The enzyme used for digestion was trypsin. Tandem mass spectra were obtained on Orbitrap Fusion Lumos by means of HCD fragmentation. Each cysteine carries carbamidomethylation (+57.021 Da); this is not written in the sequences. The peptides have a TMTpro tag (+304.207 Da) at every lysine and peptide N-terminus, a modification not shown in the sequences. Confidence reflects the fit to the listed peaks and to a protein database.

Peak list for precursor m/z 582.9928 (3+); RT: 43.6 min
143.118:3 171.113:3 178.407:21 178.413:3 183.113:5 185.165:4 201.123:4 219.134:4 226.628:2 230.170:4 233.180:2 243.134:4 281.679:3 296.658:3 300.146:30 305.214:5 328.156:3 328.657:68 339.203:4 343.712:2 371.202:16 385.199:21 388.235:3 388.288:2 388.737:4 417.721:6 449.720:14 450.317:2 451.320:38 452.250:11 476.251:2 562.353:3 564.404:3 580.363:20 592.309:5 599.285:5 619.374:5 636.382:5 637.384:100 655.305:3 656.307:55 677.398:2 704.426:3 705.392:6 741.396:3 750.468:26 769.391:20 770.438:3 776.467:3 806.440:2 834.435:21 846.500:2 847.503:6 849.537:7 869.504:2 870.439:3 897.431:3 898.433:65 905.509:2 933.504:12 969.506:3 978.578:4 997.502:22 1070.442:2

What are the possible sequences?
M[Oxidation]M[Oxidation]GLEVLGEK (99%)

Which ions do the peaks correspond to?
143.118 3 int GL-CO
171.113 3 int GL
178.407 21 none
178.413 3 none
183.113 5 none
185.165 4 none
201.123 4 none
219.134 4 none
226.628 2 none
230.170 4 none
233.180 2 none
243.134 4 int LE
281.679 3 y2-H2O++
296.658 3 none
300.146 30 none
305.214 5 whole tag
328.156 3 none
328.657 68 none
339.203 4 none
343.712 2 none
371.202 16 none
385.199 21 none
388.235 3 none
388.288 2 none
388.737 4 none
417.721 6 none
449.720 14 none
450.317 2 none
451.320 38 y1
452.250 11 b1
476.251 2 none
562.353 3 y2-H2O
564.404 3 none
580.363 20 y2
592.309 5 b3-CH4SO
599.285 5 b2
619.374 5 y3-H2O
636.382 5 none
637.384 100 y3
655.305 3 none
656.307 55 b3
677.398 2 none
704.426 3 none
705.392 6 b4-CH4SO
741.396 3 a4
750.468 26 y4
769.391 20 b4
770.438 3 none
776.467 3 none
806.440 2 none
834.435 21 b5-CH4SO
846.500 2 none
847.503 6 none
849.537 7 y5
869.504 2 none
870.439 3 a5
897.431 3 none
898.433 65 b5
905.509 2 none
933.504 12 b6-CH4SO
969.506 3 a6
978.578 4 y6
997.502 22 b6
1070.442 2 none

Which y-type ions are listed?
y1, y2, y3, y4, y5 and y6.

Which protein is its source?
RNA cytosine C(5)-methyltransferase NSUN2 (NSUN2, Q08J23), residues 701 to 710.

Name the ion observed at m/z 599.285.
The signal at m/z 599.285 corresponds to b2, namely the first 2 residues (MM), charge 1+.

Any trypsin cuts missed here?
No site was missed.